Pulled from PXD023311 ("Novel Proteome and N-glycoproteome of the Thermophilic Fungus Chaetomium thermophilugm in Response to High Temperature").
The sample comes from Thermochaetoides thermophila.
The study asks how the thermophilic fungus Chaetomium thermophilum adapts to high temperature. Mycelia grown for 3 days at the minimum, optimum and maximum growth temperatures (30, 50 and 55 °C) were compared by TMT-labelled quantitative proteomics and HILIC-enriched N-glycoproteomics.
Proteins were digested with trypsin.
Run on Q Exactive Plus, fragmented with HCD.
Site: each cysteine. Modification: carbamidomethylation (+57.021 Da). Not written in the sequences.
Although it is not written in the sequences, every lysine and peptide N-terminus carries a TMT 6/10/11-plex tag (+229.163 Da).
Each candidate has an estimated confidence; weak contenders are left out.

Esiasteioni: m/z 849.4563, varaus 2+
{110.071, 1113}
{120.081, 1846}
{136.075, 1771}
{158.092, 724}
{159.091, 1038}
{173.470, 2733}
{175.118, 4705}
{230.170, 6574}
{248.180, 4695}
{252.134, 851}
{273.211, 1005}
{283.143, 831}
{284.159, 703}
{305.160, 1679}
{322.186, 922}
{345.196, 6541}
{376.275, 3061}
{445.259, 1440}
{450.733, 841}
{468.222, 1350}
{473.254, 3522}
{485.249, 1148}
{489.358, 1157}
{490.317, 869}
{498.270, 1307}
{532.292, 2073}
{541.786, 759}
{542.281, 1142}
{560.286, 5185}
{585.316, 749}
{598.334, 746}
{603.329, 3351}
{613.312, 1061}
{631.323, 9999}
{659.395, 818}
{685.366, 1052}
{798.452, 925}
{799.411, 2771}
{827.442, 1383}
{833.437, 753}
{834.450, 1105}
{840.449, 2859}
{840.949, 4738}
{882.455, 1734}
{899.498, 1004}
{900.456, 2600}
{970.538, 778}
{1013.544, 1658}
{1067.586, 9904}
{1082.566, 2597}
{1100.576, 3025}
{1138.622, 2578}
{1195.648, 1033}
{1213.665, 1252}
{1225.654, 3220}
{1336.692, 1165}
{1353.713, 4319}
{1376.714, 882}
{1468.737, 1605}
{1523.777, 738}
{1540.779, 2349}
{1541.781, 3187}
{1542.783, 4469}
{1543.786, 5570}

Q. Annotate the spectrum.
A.
175.12 → y1 +R
322.19 → y2 +F
485.25 → y3 +Y
598.33 → y4 +I
685.37 → y5 +S
798.45 → y6 +L
899.50 → y7 +T
970.54 → y8 +A
1067.59 → y9 +P
1138.62 → y10 +A
1225.65 → y11 +S
1353.71 → y12 +Q
345.20 → b1 +D
473.25 → b2 +Q
560.29 → b3 +S
631.32 → b4 +A
799.41 → b6 +PA
900.46 → b7 +T
1013.54 → b8 +L
1100.58 → b9 +S
1213.67 → b10 +I
1376.71 → b11 +Y
1523.78 → b12 +F
158.09 → y1-NH3
305.16 → y2-NH3
468.22 → y3-NH3
1336.69 → y12-NH3
542.28 → b3-H2O
613.31 → b4-H2O
882.46 → b7-H2O
1082.57 → b9-H2O
1195.65 → b10-H2O
445.26 → a2
532.29 → a3
603.33 → a4
840.45 → prec-H2O^2
840.95 → prec-NH3^2
120.08 → imm F
136.08 → imm Y
230.17 → whole tag

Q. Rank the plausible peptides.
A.
1. DQSAPATLSIYFR, probability 99%

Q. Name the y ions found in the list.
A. y1, y2, y3, y4, y5, y6, y7, y8, y9, y10, y11 and y12.

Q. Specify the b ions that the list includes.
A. b1, b2, b3, b4, b6, b7, b8, b9, b10, b11 and b12.

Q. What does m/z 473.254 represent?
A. The ion at m/z 473.254 is b2, corresponding to the first 2 residues (DQ), charge 1+.

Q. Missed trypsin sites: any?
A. Missed sites: 0.